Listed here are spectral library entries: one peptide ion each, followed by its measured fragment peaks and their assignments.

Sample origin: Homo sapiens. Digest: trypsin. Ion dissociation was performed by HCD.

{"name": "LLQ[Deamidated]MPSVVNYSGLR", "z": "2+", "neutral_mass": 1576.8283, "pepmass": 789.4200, "MZ": [120.081, 129.102, 130.065, 130.086, 136.075, 143.117, 147.113, 157.097, 157.133, 159.091, 159.113, 171.112, 173.128, 175.119, 183.112, 183.149, 185.091, 185.128, 185.164, 187.144, 197.128, 199.180, 201.123, 211.144, 215.138, 217.135, 226.118, 227.175, 228.134, 233.164, 243.134, 244.165, 257.138, 260.197, 285.132, 294.180, 338.181, 356.216, 546.296, 595.313, 611.815, 677.336, 681.362, 681.863, 689.375, 706.430, 709.364, 792.392, 808.432, 870.479, 889.478, 891.428, 901.520, 907.489, 964.511, 977.495, 994.526, 1091.582, 1102.531, 1117.549, 1222.620, 1223.621, 1333.654, 1351.661], "rel": [0.35, 0.34, 0.04, 0.14, 0.30, 0.07, 0.19, 0.07, 0.07, 0.04, 0.03, 0.09, 0.14, 0.23, 0.03, 0.11, 0.04, 0.04, 0.09, 0.08, 0.07, 0.45, 0.09, 0.04, 0.03, 0.03, 0.04, 0.37, 0.07, 0.03, 0.03, 0.07, 0.04, 0.04, 0.03, 0.04, 0.04, 0.33, 0.13, 0.03, 0.03, 0.09, 0.09, 0.10, 0.15, 0.07, 0.09, 0.03, 0.18, 0.03, 0.04, 0.03, 0.08, 0.09, 0.03, 0.03, 0.11, 1.00, 0.04, 0.03, 0.10, 0.10, 0.04, 0.13], "assignment": ["", "", "", "", "imm. Y", "internal-GL-CO", "", "internal-PS-CO", "", "", "", "internal-GL", "", "y(1)+", "", "", "internal-PS", "", "", "", "", "a(2)+", "", "", "internal-LQ[Deamidated]-CO", "", "", "b(2)+", "", "", "internal-LQ[Deamidated]", "", "", "", "", "", "", "b(3)+", "y(10)++", "y(5)+", "y(11)++", "", "", "", "", "", "y(6)+", "", "y(7)+", "", "y(8)-H2O+", "", "", "y(8)+", "", "y(9)-NH3+", "y(9)+", "y(10)+", "", "", "y(11)+", "y(11)+ M+1", "y(12)-H2O+", "y(12)+"]}
Assignment confidence: 0.99

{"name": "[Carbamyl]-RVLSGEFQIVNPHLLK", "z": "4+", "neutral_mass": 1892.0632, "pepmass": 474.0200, "MZ": [120.081, 123.080, 123.117, 129.102, 130.086, 133.086, 136.075, 143.094, 147.044, 147.112, 153.037, 169.085, 169.133, 173.129, 175.119, 183.149, 184.133, 185.164, 187.071, 199.180, 202.107, 214.118, 219.173, 228.133, 235.118, 251.150, 260.196, 262.139, 276.134, 283.143, 284.184, 284.516, 284.683, 304.198, 327.700, 348.200, 351.217, 359.191, 371.216, 384.734, 407.589, 412.266, 421.254, 485.287, 499.295, 510.335, 513.663, 522.323, 522.817, 556.318, 571.327, 574.309, 607.389, 614.364, 630.850, 631.393, 657.368, 668.334, 685.363, 692.393, 704.388, 721.435, 820.506, 1010.555], "rel": [1.00, 0.05, 0.11, 0.24, 0.16, 0.05, 0.35, 0.10, 0.09, 0.26, 0.11, 0.10, 0.09, 0.05, 0.15, 0.05, 0.11, 0.09, 0.05, 0.05, 0.13, 0.05, 0.08, 0.05, 0.11, 0.10, 0.13, 0.10, 0.13, 0.09, 0.04, 0.28, 0.12, 0.05, 0.20, 0.04, 0.23, 0.30, 0.10, 0.09, 0.26, 0.09, 0.04, 0.09, 0.10, 0.08, 0.09, 0.11, 0.12, 0.25, 0.05, 0.17, 0.28, 0.12, 0.09, 0.43, 0.15, 0.11, 0.67, 0.08, 0.18, 0.18, 0.15, 0.11], "assignment": ["imm. F", "", "", "y(1)-H2O+", "y(1)-NH3+", "", "", "", "", "y(1)+", "", "", "", "", "", "", "", "", "", "", "", "", "", "", "", "", "y(2)+", "", "", "", "", "", "", "y(5)++", "", "internal-PHL", "", "", "", "", "", "b(3)+", "", "", "b(4)+", "y(4)+", "", "", "y(9)-NH3++", "b(5)+", "", "", "y(5)+", "", "", "", "a(6)+", "b(6)-NH3+", "b(6)+", "", "", "y(6)+", "y(7)+", ""]}
Assignment confidence: 0.99

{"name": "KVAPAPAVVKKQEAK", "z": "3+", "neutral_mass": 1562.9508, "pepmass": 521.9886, "MZ": [102.055, 110.071, 115.050, 129.102, 130.086, 137.116, 141.102, 147.112, 157.060, 167.056, 169.096, 174.087, 175.118, 181.139, 183.148, 185.055, 199.071, 202.082, 211.143, 218.149, 231.096, 240.133, 241.081, 248.148, 256.092, 259.092, 268.164, 280.207, 286.102, 296.086, 299.061, 301.059, 302.057, 314.097, 350.217, 405.735, 415.144, 417.033, 467.294, 497.507, 506.301, 516.310, 540.332, 549.335, 551.288, 551.789, 553.795, 563.324, 585.356, 607.303, 615.806, 616.312, 633.381, 668.899, 671.826, 680.831, 699.437, 700.431, 718.936, 731.435, 828.470, 830.499, 929.574, 1097.656], "rel": [0.22, 0.15, 0.18, 1.00, 0.05, 0.82, 0.10, 0.04, 0.23, 0.06, 0.20, 0.09, 0.04, 0.24, 0.14, 0.27, 0.10, 0.38, 0.04, 0.09, 0.04, 0.10, 0.11, 0.14, 0.05, 0.04, 0.09, 0.37, 0.04, 0.04, 0.22, 0.25, 0.04, 0.14, 0.04, 0.04, 0.07, 0.08, 0.05, 0.07, 0.16, 0.08, 0.04, 0.51, 0.22, 0.27, 0.07, 0.47, 0.07, 0.13, 0.05, 0.10, 0.27, 0.31, 0.12, 0.12, 0.15, 0.08, 0.04, 0.12, 0.09, 0.10, 0.04, 0.10], "assignment": ["imm. E", "", "", "y(1)-H2O+", "y(1)-NH3+", "", "b(3)-H2O++", "y(1)+", "", "", "", "", "", "", "", "", "", "", "b(2)-NH3+", "y(2)+", "", "", "", "", "", "", "", "", "", "", "", "", "", "", "", "", "", "", "b(5)+", "", "", "prec-NH3+++", "y(10)-H2O++", "y(10)++", "", "", "", "", "", "", "", "", "y(12)++", "y(13)++", "", "", "", "b(14)-H2O++", "", "y(6)+", "", "y(7)+", "y(8)+", "y(10)+"]}
Assignment confidence: 0.99